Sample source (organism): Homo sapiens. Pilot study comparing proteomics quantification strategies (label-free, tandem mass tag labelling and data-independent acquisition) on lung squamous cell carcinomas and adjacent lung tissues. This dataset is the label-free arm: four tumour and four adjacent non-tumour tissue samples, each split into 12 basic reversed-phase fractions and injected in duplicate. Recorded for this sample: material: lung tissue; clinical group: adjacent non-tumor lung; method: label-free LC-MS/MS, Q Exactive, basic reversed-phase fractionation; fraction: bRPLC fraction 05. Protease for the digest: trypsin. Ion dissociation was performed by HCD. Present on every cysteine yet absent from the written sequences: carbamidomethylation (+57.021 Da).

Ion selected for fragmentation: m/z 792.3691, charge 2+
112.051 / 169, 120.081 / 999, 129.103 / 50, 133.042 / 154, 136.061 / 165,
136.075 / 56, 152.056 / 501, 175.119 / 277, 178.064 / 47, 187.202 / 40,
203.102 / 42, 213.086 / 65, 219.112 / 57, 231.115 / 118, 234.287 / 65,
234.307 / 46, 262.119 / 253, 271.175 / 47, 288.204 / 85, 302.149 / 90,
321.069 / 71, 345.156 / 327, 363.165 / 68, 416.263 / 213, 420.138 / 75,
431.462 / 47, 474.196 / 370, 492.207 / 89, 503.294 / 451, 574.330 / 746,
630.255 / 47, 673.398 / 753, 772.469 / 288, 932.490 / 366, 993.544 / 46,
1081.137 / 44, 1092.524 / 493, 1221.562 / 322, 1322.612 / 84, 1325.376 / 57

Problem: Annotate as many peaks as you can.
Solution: [(120.081, "imm(F)"), (133.042, "imm(C(cam))"), (175.119, "y1"), (262.119, "b2"), (271.175, "y2-NH3"), (288.204, "y2"), (321.069, "internal-CC"), (345.156, "b3-H2O"), (363.165, "b3"), (416.263, "y3"), (420.138, "internal-CCV"), (474.196, "b4-H2O"), (492.207, "b4"), (503.294, "y4"), (574.330, "y5"), (673.398, "y6"), (772.469, "y7"), (932.490, "y8"), (1092.524, "y9"), (1221.562, "y10"), (1322.612, "y11")]

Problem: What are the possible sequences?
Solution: [Carbamyl]-AFTECCVVASQLR, very strong

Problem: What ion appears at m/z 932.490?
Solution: What appears at m/z 932.490 is y8, namely the last 8 residues (CVVASQLR), charge 1+.

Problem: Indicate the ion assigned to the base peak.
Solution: Peak at m/z 120.081, assigned imm(F): the immonium ion of phenylalanine.